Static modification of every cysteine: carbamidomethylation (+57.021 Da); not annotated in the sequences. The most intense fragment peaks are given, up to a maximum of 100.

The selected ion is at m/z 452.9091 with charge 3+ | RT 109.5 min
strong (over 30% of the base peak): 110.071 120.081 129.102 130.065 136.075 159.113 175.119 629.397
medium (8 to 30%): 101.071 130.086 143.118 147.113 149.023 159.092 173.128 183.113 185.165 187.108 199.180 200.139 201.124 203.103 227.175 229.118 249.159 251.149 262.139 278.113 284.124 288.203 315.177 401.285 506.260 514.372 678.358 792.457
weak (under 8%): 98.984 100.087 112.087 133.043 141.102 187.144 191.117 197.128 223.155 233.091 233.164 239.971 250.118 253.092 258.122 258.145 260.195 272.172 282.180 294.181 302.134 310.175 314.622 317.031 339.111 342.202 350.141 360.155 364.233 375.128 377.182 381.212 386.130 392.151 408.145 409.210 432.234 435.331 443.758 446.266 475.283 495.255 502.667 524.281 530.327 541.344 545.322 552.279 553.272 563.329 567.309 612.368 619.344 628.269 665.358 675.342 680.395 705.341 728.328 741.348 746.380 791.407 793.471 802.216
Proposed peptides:
1. SVDSVLHIPFDK (confidence 0.99)
PTMs: none | Calculated mass: 1355.7085 Da | Mass error: -2.2 ppm | Bond coverage: 7 of 11 | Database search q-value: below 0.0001
Fragment assignments: 147.113 y1 | 262.139 y2 | 409.210 y3 | 506.260 y4 | 619.344 y5 | 310.175 y5^2 | 187.108 b2 | 302.134 b3 | 129.102 y1-H2O | 130.086 y1-NH3 | 284.124 b3-H2O | 159.113 a2 | 360.155 int(PFD) | 364.233 int(LHI) | 110.071 imm. H | 120.081 imm. F

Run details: Taxonomy: Schistosoma mansoni. Sample details: material: male posterior third (back end); time: adult, 45 days after mouse infection; sex: male. enzyme=trypsin.